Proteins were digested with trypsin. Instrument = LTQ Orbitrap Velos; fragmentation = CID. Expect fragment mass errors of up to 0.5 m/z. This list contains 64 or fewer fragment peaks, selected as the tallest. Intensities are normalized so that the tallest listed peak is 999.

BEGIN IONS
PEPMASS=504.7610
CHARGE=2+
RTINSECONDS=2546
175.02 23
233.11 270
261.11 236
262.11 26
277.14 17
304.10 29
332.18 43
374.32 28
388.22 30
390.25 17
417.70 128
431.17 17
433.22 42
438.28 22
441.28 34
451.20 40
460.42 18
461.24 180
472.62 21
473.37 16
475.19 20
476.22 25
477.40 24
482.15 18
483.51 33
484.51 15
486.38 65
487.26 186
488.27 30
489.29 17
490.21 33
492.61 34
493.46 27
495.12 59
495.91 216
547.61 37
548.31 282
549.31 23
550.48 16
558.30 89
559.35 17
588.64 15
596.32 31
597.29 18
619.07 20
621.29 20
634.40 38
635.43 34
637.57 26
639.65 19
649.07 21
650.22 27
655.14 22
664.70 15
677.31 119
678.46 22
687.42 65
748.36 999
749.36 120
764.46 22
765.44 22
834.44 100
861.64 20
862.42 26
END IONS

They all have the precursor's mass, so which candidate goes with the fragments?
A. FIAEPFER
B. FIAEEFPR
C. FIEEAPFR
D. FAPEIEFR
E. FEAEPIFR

Choice A (FIAEPFER). Number of matched b and y ions: 14 for A, 11 for B, 11 for C, 7 for D and 7 for E.

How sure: very high
Peak identities: 175.02: y1 | 233.11: a2 | 261.11: b2 | 332.18: b3 | 451.20: y3 | 461.24: b4 | 495.91: parent-H2O²⁺ | 548.31: y4 | 549.31: y4+i | 558.30: b5 | 559.35: b5+i | 677.31: y5 | 678.46: y5+i | 687.42: b6-H2O | 748.36: y6 | 749.36: y6+i | 834.44: b7